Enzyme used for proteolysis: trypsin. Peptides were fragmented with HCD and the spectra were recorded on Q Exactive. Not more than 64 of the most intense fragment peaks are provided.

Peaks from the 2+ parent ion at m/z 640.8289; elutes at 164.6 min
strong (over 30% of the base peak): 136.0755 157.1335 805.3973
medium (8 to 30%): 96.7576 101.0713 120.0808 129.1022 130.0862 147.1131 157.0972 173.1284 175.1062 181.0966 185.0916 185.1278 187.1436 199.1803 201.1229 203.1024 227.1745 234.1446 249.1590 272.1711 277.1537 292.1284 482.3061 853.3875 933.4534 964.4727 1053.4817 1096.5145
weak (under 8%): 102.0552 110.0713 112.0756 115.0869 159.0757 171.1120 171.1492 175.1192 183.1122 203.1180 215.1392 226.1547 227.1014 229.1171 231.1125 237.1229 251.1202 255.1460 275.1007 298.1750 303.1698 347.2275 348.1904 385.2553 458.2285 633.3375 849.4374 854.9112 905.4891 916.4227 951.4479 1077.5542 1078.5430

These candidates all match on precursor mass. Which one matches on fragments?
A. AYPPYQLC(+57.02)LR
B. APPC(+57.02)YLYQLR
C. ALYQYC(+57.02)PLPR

Answer: C
Tally of matched b and y ions: 1 for A, 1 for B and 9 for C.

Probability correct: 99%
Interpreted peaks: 101.0713: imm. Q, 136.0755: imm. Y, 157.1335: a2, 175.1192: y1, 185.1278: b2, 255.1460: y2-NH3, 272.1711: y2, 348.1904: b3, 385.2553: y3, 482.3061: y4, 805.3973: y6, 916.4227: y7-NH3, 933.4534: y7, 1096.5145: y8